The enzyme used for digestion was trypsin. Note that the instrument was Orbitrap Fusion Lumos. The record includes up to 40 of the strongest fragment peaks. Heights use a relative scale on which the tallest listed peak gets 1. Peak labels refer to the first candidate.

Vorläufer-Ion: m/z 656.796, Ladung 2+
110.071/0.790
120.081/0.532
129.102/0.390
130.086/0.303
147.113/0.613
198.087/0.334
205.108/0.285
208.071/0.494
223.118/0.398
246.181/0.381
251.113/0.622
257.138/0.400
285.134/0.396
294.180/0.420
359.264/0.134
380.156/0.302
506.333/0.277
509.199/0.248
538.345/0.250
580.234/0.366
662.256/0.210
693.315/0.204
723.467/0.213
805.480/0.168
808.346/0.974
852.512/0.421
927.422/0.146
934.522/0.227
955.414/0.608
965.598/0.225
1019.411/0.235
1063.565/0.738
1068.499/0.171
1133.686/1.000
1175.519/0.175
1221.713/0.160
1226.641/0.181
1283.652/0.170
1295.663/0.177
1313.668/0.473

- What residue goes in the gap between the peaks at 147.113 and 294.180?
  Here the gap is 147.067, a match for phenylalanine (F) with its residue mass of 147.068.

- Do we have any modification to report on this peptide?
  No, none.

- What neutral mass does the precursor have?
  Multiplying (m/z − 1.00728) by 2 gives a neutral mass of 1311.577 Da.

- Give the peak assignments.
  {"147.113": "y1 +K", "294.180": "y2 +F", "1175.519": "y9", "285.134": "b2 +HF", "662.256": "b5 +DFD", "1019.411": "b8 +LED", "129.102": "y1-H2O", "130.086": "y1-NH3", "257.138": "a2", "110.071": "H immonium", "120.081": "F immonium"}

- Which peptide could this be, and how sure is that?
  HFDFDLEDFK
Confidence in the match: 99%

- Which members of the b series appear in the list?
  b2, b5 and b8.